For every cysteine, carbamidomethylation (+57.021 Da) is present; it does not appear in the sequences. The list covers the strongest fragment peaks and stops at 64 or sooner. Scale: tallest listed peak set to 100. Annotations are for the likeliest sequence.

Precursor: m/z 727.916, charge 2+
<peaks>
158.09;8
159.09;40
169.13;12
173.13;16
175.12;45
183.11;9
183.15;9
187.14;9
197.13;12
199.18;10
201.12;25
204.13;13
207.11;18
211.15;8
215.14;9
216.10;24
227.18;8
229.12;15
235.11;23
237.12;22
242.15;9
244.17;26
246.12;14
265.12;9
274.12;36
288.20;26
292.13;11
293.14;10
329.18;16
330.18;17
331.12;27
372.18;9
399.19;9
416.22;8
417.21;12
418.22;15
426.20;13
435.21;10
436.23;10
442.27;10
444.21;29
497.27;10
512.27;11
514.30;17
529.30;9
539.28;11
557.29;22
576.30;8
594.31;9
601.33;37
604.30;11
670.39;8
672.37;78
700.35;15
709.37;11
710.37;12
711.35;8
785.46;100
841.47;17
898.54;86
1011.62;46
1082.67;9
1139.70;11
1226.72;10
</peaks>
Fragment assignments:
y_7	785.46
y_8	898.54
y_6	672.37
y_9	1011.62
y_1	175.12
y_5	601.33
b_5	444.21
internal-DSGA	331.12
y_2	288.20
a_2	201.12
internal-SGA	216.10
b_6	557.29
y_4	514.30
internal-SGAL	329.18
b_2	229.12
b_5-H2O	426.20
b_6-H2O	539.28
y_12	1226.72
y_4-NH3	497.27
internal-LL-CO	199.18
internal-GAL	242.15
y_10	1082.67
a_6	529.30
y_1-NH3	158.09
a_5	416.22
internal-LL	227.18
b_7	670.39
Proposed sequence: LDSGALLLASPEIR (firm, 99%)
Mods: none | Monoisotopic mass: 1453.8140 Da | Protein: Protein DIS3 homolog (A0A8R2LZF7) | Order not shown by the fragments: L1-D2, S3-G4, P11-E12

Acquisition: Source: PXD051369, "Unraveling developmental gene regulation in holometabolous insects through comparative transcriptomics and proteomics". Source organism: Bombyx mori. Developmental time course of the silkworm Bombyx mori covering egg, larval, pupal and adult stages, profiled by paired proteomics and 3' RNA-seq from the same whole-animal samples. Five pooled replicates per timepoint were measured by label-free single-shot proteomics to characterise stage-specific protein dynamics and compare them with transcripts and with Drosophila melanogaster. Conditions of this sample: material: whole animal; time: pupa, day 3 post-pupation; stage: pupa. The protease here was trypsin. Data were collected with HCD fragmentation on Orbitrap Exploris 480.